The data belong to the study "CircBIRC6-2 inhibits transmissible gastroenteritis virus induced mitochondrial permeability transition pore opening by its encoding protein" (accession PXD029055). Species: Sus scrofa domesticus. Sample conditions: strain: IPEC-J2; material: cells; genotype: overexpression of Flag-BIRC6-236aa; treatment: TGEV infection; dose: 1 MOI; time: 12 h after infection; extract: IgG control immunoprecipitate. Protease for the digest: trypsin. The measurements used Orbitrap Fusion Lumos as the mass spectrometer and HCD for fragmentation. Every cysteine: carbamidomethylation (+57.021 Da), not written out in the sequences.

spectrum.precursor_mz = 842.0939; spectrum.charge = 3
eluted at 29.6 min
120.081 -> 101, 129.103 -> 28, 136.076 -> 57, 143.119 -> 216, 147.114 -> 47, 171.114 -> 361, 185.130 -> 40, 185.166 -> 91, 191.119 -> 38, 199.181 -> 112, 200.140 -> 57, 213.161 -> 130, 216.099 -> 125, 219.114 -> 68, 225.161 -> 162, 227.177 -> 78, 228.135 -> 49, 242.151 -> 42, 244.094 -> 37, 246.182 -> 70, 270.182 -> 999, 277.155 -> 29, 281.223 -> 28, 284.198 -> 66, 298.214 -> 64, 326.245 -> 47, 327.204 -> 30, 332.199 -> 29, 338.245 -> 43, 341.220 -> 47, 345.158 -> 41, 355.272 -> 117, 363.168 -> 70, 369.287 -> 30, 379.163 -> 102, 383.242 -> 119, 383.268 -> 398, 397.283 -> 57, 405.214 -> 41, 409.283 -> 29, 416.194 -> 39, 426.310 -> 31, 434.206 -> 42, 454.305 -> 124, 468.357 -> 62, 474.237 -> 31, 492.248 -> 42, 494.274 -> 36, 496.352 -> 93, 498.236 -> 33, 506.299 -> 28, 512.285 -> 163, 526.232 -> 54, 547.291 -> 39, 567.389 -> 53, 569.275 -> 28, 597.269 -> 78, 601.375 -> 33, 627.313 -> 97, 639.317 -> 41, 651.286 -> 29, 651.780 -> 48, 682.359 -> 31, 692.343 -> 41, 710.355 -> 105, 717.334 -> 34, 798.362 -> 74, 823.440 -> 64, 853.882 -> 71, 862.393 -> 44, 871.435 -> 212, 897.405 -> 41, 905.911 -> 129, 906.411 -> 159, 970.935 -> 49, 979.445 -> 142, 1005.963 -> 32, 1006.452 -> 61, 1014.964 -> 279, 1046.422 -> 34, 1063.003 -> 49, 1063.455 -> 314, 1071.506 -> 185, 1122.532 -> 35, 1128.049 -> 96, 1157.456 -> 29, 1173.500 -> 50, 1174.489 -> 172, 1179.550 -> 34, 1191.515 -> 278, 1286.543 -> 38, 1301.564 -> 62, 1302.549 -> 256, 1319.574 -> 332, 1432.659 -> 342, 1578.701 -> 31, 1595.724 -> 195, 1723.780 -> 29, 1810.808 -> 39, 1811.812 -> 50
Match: no confident match
Neutral mass: 2523.260 Da